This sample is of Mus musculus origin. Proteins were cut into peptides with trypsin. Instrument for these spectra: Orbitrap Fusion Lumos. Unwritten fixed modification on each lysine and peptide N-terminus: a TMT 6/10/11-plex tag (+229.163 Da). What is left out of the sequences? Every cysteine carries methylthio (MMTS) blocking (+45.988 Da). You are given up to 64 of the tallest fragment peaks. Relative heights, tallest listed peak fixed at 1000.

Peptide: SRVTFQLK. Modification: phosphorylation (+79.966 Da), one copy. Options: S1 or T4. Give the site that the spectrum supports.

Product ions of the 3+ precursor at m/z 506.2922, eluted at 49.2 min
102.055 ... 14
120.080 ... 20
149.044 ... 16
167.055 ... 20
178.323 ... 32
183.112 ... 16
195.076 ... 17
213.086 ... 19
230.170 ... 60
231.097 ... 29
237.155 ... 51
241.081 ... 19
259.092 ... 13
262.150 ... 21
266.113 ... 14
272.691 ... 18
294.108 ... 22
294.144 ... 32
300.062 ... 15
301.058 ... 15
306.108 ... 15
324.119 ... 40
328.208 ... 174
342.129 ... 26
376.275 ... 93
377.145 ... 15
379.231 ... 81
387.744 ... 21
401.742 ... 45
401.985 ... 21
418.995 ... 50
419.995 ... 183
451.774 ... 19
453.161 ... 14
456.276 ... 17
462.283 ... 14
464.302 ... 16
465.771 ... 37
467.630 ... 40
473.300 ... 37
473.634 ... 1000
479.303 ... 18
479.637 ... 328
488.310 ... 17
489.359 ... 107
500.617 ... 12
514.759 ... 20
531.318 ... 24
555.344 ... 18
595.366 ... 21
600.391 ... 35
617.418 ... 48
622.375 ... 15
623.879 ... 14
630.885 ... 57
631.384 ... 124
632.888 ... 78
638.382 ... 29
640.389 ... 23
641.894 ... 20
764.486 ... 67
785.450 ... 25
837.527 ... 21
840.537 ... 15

The signal assigned to b2++ at 237.155 and b2 at 473.300 is compatible with T4 and not with S1. The site is T4, that is, SRVT[Phospho]FQLK.

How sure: 98%
Fragment ions: 120.08 (Imm-F), 230.17 (intact tag), 237.16 (b2++), 328.21 (b4-H3PO4++), 376.28 (y1), 401.74 (b5-H3PO4++), 456.28 (b2-NH3), 465.77 (b6-H3PO4++), 473.30 (b2), 473.63 (prec-H3PO4+++), 489.36 (y2), 500.62 (prec-NH3+++), 514.76 (b6++), 555.34 (b3-NH3), 600.39 (y3-NH3), 617.42 (y3), 764.49 (y4)